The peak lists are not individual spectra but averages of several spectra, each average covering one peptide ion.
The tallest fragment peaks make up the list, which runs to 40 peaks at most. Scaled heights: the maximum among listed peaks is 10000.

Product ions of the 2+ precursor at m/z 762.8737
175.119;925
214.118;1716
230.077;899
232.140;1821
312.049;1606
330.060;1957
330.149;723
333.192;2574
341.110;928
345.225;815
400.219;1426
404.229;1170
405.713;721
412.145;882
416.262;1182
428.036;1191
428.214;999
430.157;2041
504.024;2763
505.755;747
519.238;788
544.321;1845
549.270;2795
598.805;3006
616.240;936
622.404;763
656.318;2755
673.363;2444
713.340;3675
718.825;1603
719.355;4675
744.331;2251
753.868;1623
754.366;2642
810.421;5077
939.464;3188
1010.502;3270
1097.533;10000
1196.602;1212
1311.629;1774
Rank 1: VNDVSAEHEQALGR
Estimated confidence: very strong
Monoisotopic mass: 1523.7328 Da
Share of listed intensity explained: 68%
Backbone bonds with an ion: 13 of 13
Organism: Escherichia coli
Order not shown by the fragments: none
Explained peaks: {"175.119": "y1", "214.118": "b2", "230.077": "internal ND", "232.140": "y2", "345.225": "y3", "400.219": "a4", "405.713": "y7++", "416.262": "y4", "428.214": "b4", "505.755": "y9++", "544.321": "y5", "549.270": "y10++", "598.805": "y11++", "656.318": "y12++", "673.363": "y6", "713.340": "y13++", "753.868": "precursor-H2O++", "754.366": "precursor-NH3++", "810.421": "y7", "939.464": "y8", "1010.502": "y9", "1097.533": "y10", "1196.602": "y11", "1311.629": "y12"}

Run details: Biological source: Escherichia coli. Frag. method: HCD.